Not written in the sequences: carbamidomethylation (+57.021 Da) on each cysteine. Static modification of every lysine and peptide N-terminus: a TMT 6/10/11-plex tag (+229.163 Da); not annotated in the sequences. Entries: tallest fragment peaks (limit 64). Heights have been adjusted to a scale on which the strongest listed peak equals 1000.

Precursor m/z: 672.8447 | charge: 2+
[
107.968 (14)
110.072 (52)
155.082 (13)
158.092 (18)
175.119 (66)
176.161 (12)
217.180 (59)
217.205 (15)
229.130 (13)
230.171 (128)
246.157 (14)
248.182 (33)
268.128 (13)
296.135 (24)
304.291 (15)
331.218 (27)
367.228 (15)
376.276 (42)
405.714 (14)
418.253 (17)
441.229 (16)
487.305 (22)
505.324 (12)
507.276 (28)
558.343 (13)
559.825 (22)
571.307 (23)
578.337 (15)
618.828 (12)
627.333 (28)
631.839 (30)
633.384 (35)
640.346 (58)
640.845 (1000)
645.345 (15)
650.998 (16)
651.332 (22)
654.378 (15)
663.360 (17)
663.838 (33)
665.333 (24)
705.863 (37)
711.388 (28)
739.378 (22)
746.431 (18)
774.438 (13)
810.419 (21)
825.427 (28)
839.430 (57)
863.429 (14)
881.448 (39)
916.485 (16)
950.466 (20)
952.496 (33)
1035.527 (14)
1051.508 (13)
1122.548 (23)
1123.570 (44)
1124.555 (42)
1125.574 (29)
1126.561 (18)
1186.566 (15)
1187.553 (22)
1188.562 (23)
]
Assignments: 175.119: y1+ +R, 246.157: y2+ +A, 331.218: b1+ +T, 418.253: b2+ +S, 739.378: b5+ +SSF, 810.419: b6+ +A, 881.448: b7+ +A, 952.496: b8+ +A, 158.092: y1-NH3+, 229.130: y2-NH3+, 950.466: y10-CH4SO+, 1035.527: b9-CH4SO+, 711.388: a5+, 640.845: p-CH4SO++, 663.838: p-H2O++, 230.171: cleaved tag
Plausible peptides:
#1 TSSSFAAAM(+15.99)AR: 0.90
PTMs: oxidation on M9 | Explained intensity: 56% | Source protein: Multifunctional protein CAD (Cad, A0A8I5ZMM2) | Residues: 2072-2082 | Taxon: Rattus norvegicus | Residues the ladder does not order: S3-F5

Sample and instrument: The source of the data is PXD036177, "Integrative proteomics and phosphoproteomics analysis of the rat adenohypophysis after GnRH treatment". The specimen is from Rattus norvegicus. Recorded for this sample: material: adenohypophysis; multiplexed conditions: negative control and GnRH (gonadorelin) treated. The digestion used trypsin. Setup: Q Exactive HF, HCD.